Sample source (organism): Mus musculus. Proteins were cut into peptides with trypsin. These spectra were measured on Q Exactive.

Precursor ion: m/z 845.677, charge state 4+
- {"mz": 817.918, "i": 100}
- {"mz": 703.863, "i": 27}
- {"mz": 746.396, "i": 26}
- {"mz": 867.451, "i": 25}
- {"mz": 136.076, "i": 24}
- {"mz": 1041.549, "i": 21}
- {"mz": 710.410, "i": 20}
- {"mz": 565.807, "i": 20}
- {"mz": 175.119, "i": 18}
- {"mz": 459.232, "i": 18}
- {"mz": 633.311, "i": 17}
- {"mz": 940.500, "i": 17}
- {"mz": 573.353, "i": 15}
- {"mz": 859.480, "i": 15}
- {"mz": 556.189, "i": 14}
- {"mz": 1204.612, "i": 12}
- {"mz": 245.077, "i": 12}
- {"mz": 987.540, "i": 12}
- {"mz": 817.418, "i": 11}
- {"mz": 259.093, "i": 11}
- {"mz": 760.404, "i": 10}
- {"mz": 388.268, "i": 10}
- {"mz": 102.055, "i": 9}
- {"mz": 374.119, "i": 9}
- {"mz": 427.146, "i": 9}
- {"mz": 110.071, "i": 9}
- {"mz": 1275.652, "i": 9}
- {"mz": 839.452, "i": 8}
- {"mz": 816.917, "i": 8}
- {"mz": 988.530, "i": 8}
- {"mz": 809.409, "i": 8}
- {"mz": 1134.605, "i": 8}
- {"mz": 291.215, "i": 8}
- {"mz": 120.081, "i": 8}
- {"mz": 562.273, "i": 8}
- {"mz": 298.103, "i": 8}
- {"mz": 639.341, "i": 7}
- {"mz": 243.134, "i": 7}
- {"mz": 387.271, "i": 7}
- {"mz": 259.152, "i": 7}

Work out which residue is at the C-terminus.
R = arginine.

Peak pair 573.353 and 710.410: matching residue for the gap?
Measured gap 137.057 versus residue mass 137.059: a match to histidine (H).

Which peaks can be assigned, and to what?
- 175.119: y_1 +R
- 387.271: y_3 +LV
- 573.353: y_4 +W
- 710.410: y_5 +H
- 839.452: y_6 +E
- 940.500: y_7 +T
- 1041.549: y_8 +T
- 1204.612: y_9 +Y
- 1275.652: y_10 +A
- 259.152: b_1 +[iTRAQ4plex]-N
- 459.232: b_3 +AE
- 565.807: b_8++
- 639.341: b_9++ +F
- 703.863: b_10++ +E
- 760.404: b_11++ +L
- 817.918: b_12++ +D
- 867.451: b_13++ +V
- 809.409: b_12-NH3++
- 243.134: internal EI
- 259.093: internal EE
- 102.055: imm. E
- 110.071: imm. H
- 120.081: imm. F
- 136.076: imm. Y

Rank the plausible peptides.
[iTRAQ4plex]-NAEIGNK[iTRAQ4plex]DFELDVLEEAYTTEHWLVR, 99%

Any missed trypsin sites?
The sequence shows 1: after K7.